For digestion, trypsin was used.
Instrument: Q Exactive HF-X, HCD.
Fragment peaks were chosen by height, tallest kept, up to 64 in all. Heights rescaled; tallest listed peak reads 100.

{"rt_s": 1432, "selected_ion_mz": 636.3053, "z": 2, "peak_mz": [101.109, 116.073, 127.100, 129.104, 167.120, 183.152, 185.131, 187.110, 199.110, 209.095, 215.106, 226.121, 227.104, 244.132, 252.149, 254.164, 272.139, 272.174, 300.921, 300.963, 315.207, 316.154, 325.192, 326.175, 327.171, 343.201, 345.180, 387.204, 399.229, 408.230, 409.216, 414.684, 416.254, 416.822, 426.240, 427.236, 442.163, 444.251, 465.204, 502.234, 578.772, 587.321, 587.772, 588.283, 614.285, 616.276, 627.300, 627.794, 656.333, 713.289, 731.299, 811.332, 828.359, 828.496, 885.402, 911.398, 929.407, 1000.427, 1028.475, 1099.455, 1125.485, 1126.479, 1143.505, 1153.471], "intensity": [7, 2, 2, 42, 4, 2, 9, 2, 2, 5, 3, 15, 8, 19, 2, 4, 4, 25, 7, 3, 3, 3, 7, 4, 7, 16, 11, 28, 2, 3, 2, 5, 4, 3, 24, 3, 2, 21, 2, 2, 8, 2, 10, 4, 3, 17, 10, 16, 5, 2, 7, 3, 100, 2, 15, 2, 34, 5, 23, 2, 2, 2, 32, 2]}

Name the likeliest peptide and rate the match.
KDVTPDNDDRP
Probability: 99%
Runners-up: none close

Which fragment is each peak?
- y1, 116.073
- y2, 272.174
- y3, 387.204
- y4, 502.234
- y5, 616.276
- y6, 731.299
- y7, 828.359
- y7 2+, 414.684
- y8, 929.407
- y8 2+, 465.204
- y9, 1028.475
- y10, 1143.505
- b2, 244.132
- b3, 343.201
- b4, 444.251
- b6, 656.333
- b8, 885.402
- b9, 1000.427
- b10 2+, 578.772
- y2-H2O, 254.164
- y6-H2O, 713.289
- y7-NH3, 811.332
- y8-H2O, 911.398
- y10-H2O, 1125.485
- y10-NH3, 1126.479
- b2-H2O, 226.121
- b2-NH3, 227.104
- b3-H2O, 325.192
- b3-NH3, 326.175
- b4-H2O, 426.240
- a1, 101.109
- a3, 315.207
- a4, 416.254
- precursor-H2O 2+, 627.300
- precursor-NH3 2+, 627.794
- DV-CO internal, 187.110
- TP internal, 199.110
- DV internal, 215.106
- DR internal, 272.139
- DVT internal, 316.154
- PDND internal, 442.163

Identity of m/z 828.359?
The ion observed at m/z 828.359 is y7. It represents the last 7 residues (PDNDDRP), charge 1+.